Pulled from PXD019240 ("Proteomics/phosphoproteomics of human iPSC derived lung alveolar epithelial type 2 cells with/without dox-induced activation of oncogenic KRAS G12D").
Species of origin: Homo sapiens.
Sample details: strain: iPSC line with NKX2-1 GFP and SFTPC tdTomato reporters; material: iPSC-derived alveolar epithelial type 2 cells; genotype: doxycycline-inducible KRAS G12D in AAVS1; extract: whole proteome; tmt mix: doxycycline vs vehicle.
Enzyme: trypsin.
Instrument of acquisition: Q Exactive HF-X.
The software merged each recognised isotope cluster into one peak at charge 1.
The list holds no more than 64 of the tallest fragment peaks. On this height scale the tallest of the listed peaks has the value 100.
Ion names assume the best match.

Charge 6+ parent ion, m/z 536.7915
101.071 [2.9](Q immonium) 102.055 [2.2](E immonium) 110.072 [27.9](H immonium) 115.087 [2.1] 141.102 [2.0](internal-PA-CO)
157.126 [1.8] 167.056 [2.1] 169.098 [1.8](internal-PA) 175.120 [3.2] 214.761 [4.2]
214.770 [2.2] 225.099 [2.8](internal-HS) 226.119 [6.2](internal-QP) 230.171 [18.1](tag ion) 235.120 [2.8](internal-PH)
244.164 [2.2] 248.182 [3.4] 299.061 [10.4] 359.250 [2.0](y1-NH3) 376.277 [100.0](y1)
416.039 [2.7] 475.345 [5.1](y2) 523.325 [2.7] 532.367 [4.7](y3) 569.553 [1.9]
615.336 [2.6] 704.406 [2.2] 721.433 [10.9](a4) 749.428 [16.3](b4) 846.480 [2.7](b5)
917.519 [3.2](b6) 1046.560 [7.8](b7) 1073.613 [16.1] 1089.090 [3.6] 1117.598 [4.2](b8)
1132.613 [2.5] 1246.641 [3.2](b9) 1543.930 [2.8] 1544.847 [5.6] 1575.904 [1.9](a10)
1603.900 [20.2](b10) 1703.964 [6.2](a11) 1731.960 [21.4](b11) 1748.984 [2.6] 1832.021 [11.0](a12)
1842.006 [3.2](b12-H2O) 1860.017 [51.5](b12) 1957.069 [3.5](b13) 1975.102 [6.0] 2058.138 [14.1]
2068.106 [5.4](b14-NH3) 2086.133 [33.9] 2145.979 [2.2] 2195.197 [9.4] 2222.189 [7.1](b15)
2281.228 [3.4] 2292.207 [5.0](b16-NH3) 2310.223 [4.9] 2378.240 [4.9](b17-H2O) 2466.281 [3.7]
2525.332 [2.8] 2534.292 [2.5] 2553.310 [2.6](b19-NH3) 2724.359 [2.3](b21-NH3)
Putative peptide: [+229.1629]-REPHPAEAEK[+229.1629]QQPQHSSSSNGVK[+229.1629] [very high]
Chemical formula: C128[13C]12H226N39[15N]3O44
Precursor mass error: +0.1 ppm
Share of listed intensity explained: 70%
Bond coverage: 14 of 22
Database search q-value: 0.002
Precursor neutral mass: 3214.705 Da